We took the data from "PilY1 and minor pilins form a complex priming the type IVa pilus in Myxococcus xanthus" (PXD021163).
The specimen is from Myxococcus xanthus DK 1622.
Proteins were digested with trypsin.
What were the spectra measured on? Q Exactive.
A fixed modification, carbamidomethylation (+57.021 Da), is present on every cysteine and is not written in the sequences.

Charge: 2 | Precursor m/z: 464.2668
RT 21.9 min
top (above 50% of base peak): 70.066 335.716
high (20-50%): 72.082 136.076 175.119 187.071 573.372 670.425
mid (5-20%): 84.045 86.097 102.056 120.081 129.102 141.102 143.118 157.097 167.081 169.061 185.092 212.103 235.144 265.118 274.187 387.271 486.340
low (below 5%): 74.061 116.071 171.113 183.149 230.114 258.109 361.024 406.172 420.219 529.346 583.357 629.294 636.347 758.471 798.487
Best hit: EGAPSVLVR
Reliability: confident
Modified residues: none
Formula: C40H70N12O13
Matched intensity: 75%
Cleavages seen: 8 of 8
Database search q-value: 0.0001
Protein match: Cytochrome c-type biogenesis protein CcmE (ccmE, Q1D7C0)
Peak labels: 70.07 immonium P | 72.08 immonium V | 84.05 immonium E-H2O | 86.10 immonium L/I | 102.06 a1 | 157.10 int PS-CO | 167.08 int PS-H2O | 169.06 b2-H2O | 175.12 y1 | 185.09 int PS | 187.07 b2 | 230.11 a3 | 258.11 b3 | 274.19 y2 | 335.72 y6^2 | 387.27 y3 | 486.34 y4 | 573.37 y5 | 670.43 y6 | 798.49 y8